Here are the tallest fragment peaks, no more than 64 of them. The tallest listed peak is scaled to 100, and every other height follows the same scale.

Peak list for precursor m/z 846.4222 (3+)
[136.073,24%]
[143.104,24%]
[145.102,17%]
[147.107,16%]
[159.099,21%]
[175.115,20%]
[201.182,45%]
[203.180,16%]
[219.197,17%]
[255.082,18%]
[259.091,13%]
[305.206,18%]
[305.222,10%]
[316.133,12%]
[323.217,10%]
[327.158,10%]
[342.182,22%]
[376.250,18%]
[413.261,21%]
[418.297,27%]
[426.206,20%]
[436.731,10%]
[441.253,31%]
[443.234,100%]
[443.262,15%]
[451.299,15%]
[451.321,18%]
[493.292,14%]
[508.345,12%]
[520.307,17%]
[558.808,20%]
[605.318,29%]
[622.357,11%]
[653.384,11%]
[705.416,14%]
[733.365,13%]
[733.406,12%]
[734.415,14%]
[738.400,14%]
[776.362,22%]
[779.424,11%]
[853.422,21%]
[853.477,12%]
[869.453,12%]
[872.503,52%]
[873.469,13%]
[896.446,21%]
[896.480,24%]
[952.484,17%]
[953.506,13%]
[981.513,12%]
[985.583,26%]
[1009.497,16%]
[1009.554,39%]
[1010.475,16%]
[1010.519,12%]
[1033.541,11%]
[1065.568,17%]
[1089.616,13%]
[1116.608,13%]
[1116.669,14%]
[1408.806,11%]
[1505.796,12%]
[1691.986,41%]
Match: (itraq8)-NRAPEIMPSINSFFADPNRG [probable]
Chemical formula: C104[13C]7H173N32[15N]O33S
Calculated mass: 2536.2799 Da
Explained intensity: 27%
Bond coverage: 6 of 19
Neutral mass: 2536.245 Da
Order not fixed by the main ion series: N1-E5, P8-N11, S12-F13, F14-D16, P17-G20
Ions assigned:
  316.13 internal MPS
  342.18 internal IMP
  426.21 y4-NH3
  443.23 y4
  493.29 b6 2+
  558.81 b7 2+
  776.36 y7
  872.50 b5
  981.51 b15-H2O 2+
  985.58 b6
  1010.48 y9
  1116.61 b7

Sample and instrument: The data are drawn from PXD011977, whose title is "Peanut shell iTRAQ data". Origin (species): Arachis hypogaea. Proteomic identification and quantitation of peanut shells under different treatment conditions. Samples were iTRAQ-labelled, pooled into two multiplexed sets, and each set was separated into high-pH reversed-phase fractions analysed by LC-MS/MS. Experimental condition: run type: fraction series; material: shell; extract: high-pH reversed-phase peptide fraction; itraq channels: mixed treatment conditions. Enzyme: trypsin. Instrument of acquisition: TripleTOF 5600.